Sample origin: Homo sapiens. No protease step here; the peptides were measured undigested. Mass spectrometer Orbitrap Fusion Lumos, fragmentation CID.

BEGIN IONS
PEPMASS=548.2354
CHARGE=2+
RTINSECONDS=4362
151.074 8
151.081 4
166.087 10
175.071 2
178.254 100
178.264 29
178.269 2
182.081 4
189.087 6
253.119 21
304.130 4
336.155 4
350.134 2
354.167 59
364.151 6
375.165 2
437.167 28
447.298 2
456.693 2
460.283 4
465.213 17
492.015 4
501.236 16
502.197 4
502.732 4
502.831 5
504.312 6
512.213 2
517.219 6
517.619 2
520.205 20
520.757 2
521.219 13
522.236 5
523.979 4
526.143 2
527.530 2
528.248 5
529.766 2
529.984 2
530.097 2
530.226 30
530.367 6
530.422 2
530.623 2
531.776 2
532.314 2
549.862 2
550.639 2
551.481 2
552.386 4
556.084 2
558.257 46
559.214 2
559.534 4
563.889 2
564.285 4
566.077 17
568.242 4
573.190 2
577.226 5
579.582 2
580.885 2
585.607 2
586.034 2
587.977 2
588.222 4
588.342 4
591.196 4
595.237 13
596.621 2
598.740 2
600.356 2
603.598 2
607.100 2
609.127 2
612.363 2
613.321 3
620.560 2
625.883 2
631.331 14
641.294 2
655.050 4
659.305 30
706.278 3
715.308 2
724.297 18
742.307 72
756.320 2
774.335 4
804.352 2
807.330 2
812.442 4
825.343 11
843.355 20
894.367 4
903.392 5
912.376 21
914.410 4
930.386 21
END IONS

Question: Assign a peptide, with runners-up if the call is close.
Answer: SSFDTGFTSF
Confidence: high

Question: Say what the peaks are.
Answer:
166.087 y1
175.071 b2
189.087 int TS
253.119 y2
304.130 b3-H2O
336.155 y3-H2O
350.134 int SFD
354.167 y3
364.151 int FDT
437.167 b4
501.236 y4
520.205 b5-H2O
558.257 y5
577.226 b6-H2O
595.237 b6
641.294 y6-H2O
659.305 y6
724.297 b7-H2O
742.307 b7
756.320 y7-H2O
774.335 y7
825.343 b8-H2O
843.355 b8
903.392 y8-H2O
912.376 b9-H2O
930.386 b9

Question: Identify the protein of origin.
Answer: DnaJ homolog subfamily B member 6 (DNAJB6, O75190), residues 155 to 164.

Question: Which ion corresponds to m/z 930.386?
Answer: At m/z 930.386 the ion is b9, which denotes the first 9 residues (SSFDTGFTS), charge 1+.

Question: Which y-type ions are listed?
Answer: y1, y2, y3, y4, y5, y6 and y7.